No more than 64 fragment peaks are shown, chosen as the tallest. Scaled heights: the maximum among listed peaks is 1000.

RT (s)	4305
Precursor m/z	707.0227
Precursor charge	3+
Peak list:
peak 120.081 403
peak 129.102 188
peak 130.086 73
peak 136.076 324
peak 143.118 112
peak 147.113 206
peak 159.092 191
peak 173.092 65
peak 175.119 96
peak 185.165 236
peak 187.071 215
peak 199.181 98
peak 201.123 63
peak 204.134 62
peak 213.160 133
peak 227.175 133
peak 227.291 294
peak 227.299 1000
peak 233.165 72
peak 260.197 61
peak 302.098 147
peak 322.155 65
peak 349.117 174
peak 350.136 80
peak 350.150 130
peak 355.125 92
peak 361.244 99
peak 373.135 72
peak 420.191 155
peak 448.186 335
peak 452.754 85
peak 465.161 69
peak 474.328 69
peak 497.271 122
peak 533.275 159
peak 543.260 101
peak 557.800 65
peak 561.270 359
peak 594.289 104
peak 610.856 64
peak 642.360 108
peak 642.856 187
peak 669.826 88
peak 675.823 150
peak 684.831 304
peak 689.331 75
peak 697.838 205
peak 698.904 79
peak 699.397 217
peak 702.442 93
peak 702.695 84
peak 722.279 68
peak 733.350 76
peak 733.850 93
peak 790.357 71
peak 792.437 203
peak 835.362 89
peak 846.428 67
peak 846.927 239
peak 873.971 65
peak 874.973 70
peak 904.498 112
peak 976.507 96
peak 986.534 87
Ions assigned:
imm(Y)	136.076
y12^2	699.397
b2	187.071
y1	147.113
y13^2	792.437
imm(W)	159.092
y1-18	129.102
y11^2	642.856
internal DGE	302.098
y3	361.244
b4-18	355.125
b7	835.362
y8	986.534
internal GEY	350.136
y1-17	130.086
b4	373.135
internal DGEY	465.161
y4	474.328
b6	722.279
y14^2	873.971
y9^2	557.800
y11-64^2	610.856
y2	260.197
Top candidate: ADGEYWLGLQN[Deamidated]M[Oxidation]HLLTLK
Est. probability: 0.90
Mods: deamidation on N11 and oxidation on M12 | Elemental formula: C96H147N23O29S | Mass error: +0.3 ppm | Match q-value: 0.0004 | Observed mass: 2118.046 Da

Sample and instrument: Source organism: Homo sapiens. Carotid endarterectomy specimens from symptomatic and asymptomatic patients were dissected into the maximally diseased plaque zone and adjacent marginal zones. Extracellular vesicles were isolated from each region and profiled by label-free proteomics alongside a subset of intact tissues. The aim is to see how the plaque vesicle proteome differs by symptom status and tissue region. Tissue was pulverised and extracted in RIPA buffer. EVs were isolated by collagenase digestion, size exclusion chromatography and density gradient ultracentrifugation. Digestion used the PreOmics iST kit (Lys-C/trypsin). Label-free LC-MS/MS was run on an Orbitrap Exploris 480. The protein sample was treated with trypsin for digestion. How were the spectra acquired? On Orbitrap Exploris 480, using HCD.